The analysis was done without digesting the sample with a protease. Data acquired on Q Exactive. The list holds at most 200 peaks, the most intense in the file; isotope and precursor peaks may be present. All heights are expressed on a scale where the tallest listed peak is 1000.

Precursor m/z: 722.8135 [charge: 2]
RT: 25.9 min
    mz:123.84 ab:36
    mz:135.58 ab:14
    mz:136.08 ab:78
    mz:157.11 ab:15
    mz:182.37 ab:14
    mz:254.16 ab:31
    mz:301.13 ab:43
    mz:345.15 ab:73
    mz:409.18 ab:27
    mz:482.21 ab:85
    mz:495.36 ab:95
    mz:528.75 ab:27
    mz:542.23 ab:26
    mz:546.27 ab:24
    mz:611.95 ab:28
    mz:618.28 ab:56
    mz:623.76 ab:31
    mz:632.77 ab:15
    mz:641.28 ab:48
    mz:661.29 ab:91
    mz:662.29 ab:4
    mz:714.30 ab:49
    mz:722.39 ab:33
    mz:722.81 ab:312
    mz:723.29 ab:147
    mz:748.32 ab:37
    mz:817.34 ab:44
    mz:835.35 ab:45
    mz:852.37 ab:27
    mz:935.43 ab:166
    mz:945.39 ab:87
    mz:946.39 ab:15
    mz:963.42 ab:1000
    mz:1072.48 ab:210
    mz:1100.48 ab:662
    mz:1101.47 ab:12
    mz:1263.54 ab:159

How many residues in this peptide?
Its length is 11 residues.

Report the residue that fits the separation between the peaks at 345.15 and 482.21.
With a residue mass of 137.06, histidine (H) matches the gap of 137.06.

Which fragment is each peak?
m/z 963.42: b8
m/z 1100.48: b9
m/z 722.81: precursor^2
m/z 1072.48: a9
m/z 935.43: a8
m/z 1263.54: b10
m/z 661.29: b5
m/z 482.21: y3
m/z 136.08: Imm-Y
m/z 345.15: y2
m/z 714.30: precursor-NH3^2
m/z 835.35: b7
m/z 817.34: b7-H2O
m/z 301.13: internal HY
m/z 748.32: b6
m/z 623.76: b10-NH3^2
m/z 254.16: b2
m/z 409.18: b7-H2O^2
m/z 542.23: b9-NH3^2
m/z 546.27: b4
m/z 1101.47: b9+i
m/z 662.29: b5+i

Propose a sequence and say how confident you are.
RPYEDSSQHYY
Confidence in the match: confident

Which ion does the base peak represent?
It is b8 at m/z 963.42: the first 8 residues (RPYEDSSQ), charge 1+.

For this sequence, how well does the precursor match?
Against the calculated m/z of 722.8100, the error is +4.8 ppm.

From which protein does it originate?
Protein SSXT (SS18, Q15532), residues 312 to 322.